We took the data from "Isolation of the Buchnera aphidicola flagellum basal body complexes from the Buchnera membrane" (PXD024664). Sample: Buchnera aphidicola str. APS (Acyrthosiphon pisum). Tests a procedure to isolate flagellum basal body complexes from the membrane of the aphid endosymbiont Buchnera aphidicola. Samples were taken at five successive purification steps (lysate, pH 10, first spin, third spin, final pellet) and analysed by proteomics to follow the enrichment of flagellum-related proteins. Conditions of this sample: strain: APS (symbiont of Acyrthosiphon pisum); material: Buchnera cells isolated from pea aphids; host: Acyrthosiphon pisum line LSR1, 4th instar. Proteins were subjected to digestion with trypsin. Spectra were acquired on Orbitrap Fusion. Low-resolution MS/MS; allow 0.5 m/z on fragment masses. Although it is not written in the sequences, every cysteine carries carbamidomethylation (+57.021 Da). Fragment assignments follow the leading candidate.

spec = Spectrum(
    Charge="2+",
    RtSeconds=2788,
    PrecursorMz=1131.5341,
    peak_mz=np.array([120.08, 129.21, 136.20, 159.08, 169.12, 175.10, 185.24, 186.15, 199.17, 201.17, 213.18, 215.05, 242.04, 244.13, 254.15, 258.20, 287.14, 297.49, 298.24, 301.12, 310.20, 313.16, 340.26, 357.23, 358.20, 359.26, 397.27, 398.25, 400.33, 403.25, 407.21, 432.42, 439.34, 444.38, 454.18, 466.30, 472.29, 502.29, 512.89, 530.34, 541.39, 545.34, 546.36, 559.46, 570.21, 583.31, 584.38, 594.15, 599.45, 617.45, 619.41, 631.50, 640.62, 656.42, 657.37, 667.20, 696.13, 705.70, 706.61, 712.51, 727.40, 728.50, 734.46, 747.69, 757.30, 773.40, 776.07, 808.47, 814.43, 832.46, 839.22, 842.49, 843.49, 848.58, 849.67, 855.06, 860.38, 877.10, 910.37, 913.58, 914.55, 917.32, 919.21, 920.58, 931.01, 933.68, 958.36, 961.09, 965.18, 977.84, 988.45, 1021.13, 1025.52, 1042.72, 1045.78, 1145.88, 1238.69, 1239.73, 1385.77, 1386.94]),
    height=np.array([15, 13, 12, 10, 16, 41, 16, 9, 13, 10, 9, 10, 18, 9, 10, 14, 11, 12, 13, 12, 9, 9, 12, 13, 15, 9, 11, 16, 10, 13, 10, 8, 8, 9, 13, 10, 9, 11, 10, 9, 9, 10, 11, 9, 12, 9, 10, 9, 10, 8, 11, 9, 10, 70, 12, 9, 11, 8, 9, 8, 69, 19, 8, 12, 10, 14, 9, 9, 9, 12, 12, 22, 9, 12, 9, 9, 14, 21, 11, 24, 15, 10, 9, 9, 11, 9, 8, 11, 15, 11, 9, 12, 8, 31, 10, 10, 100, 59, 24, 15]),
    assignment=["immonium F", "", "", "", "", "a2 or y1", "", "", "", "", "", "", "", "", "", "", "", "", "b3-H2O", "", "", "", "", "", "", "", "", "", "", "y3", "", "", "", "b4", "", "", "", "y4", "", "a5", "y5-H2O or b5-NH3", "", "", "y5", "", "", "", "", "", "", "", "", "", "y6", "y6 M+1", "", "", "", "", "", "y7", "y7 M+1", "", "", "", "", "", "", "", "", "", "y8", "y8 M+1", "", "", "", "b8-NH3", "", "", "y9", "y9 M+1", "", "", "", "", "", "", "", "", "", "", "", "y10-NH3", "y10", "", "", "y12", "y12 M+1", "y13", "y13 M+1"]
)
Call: DSIQNDGFFPVEADAPGVIDR (99%)
Molecular formula: C99H148N26O35
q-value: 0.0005
Protein match: ATP synthase subunit alpha (atpA, P57122)
Neutral mass: 2261.054 Da
Stretches of unproven order: D1-Q4, N5-F8, P10-V11, I19-R21